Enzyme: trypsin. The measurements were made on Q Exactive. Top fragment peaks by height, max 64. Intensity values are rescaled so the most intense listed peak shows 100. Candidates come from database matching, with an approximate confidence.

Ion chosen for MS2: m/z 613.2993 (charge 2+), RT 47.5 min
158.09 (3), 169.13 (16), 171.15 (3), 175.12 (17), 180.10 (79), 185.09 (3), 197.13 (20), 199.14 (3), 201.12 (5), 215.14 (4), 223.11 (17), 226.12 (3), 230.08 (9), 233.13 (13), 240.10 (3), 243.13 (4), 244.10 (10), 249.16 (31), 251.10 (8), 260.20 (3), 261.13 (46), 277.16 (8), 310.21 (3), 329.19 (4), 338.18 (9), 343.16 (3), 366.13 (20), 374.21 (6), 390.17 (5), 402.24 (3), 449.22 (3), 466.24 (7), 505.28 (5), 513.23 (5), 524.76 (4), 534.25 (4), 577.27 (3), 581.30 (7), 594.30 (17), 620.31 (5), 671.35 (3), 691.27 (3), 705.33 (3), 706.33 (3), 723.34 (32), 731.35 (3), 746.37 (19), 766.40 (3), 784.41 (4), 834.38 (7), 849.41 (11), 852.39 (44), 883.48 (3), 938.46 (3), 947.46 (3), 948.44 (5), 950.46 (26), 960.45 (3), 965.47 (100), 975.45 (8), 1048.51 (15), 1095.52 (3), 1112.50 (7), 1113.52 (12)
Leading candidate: IM(ox)LEEQQYR, 99%
PTMs: oxidation on M2; Elemental formula: C52H84N14O18S; Matched intensity: 51%; Cleavages seen: 8 of 8; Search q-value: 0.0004; Neutral mass: 1224.584 Da
Annotated peaks: 175.12 = y1+ +R; 338.18 = y2+ +Y; 466.24 = y3+ +Q; 594.30 = y4+ +Q; 723.34 = y5+ +E; 852.39 = y6+ +E; 965.47 = y7+ +L; 1112.50 = y8+ +M(ox); 261.13 = b2+ +IM(ox); 374.21 = b3+ +L; 158.09 = y1-NH3+; 449.22 = y3-NH3+; 577.27 = y4-NH3+; 705.33 = y5-H2O+; 834.38 = y6-H2O+; 947.46 = y7-H2O+; 948.44 = y7-NH3+; 1048.51 = y8-CH4SO+; 197.13 = b2-CH4SO+; 310.21 = b3-CH4SO+; 233.13 = a2+; 581.30 = parent-CH4SO++; 215.14 = LE-CO internal; 243.13 = LE internal; 390.17 = M(ox)LE internal